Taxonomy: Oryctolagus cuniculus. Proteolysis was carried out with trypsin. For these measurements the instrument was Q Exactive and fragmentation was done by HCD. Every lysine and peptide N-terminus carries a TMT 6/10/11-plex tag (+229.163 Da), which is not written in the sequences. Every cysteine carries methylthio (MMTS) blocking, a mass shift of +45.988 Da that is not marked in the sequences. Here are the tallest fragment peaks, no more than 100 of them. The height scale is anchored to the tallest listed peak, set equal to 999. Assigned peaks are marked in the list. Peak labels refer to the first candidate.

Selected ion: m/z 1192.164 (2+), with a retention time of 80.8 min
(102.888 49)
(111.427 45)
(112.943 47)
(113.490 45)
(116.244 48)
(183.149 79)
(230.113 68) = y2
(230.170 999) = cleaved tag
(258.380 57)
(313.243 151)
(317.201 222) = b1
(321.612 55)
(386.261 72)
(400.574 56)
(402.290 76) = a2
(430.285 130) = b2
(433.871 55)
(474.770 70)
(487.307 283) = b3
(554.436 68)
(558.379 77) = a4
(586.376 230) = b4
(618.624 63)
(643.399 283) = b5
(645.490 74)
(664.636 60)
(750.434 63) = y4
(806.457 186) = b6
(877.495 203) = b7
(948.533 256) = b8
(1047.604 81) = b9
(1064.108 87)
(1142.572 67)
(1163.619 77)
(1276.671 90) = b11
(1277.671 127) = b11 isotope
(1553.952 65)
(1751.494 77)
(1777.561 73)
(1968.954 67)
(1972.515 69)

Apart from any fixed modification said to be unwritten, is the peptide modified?
Modifications to report: none.

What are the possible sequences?
SLGVGYAAVDNPIFYKPN
Assignment confidence: confident

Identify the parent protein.
NAD(P) transhydrogenase, mitochondrial (NNT, A0A5F9CG18), residues 1044 to 1061.